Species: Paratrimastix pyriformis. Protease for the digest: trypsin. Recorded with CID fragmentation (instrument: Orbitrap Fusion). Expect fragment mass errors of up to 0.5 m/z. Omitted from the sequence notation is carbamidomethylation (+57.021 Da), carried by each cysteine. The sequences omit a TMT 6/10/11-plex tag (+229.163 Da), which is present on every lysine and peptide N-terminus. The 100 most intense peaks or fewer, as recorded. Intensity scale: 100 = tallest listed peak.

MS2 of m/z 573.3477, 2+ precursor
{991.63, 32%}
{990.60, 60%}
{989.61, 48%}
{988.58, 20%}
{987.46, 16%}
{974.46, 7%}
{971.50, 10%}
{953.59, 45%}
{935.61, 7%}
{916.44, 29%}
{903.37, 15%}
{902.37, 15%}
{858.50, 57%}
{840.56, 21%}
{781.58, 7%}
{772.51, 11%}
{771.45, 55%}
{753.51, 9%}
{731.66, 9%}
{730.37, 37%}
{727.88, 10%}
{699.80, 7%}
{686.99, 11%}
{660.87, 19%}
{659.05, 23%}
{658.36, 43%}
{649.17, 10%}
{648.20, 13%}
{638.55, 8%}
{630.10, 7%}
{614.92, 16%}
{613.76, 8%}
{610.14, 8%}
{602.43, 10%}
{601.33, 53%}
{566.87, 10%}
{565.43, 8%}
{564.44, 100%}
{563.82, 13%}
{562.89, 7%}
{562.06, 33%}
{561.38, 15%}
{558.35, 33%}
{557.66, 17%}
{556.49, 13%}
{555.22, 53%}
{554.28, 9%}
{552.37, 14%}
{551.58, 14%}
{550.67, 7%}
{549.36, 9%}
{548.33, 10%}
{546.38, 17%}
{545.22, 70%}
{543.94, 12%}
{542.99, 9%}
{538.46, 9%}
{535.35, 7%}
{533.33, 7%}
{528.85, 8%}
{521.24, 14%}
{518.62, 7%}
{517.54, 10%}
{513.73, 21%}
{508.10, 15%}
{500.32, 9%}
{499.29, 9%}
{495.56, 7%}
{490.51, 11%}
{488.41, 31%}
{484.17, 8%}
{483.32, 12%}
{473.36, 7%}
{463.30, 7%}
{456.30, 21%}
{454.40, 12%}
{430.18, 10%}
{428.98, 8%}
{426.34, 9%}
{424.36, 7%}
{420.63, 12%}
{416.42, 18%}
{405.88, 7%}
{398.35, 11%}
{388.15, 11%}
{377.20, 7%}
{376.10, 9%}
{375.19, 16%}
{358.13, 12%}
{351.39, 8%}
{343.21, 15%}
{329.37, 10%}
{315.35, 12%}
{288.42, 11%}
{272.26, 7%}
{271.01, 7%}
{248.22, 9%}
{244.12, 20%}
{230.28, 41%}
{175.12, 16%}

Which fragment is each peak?
y1 +R at 175.12 | y3 +SI at 375.19 | y4 +I at 488.41 | y5 +I at 601.33 | y6 +E at 730.37 | b1 +W at 416.42 | b2 +E at 545.22 | b3 +I at 658.36 | b4 +I at 771.45 | b5 +S at 858.50 | b6 +I at 971.50 | b4-H2O at 753.51 | b5-H2O at 840.56 | b6-H2O at 953.59 | a1 at 388.15 | p-H2O^2 at 564.44 | b2 iso1 at 546.38 | y5 iso1 at 602.43 | b4 iso1 at 772.51

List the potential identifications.
WEIISIR, 99%

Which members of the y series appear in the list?
y1, y3, y4, y5 and y6.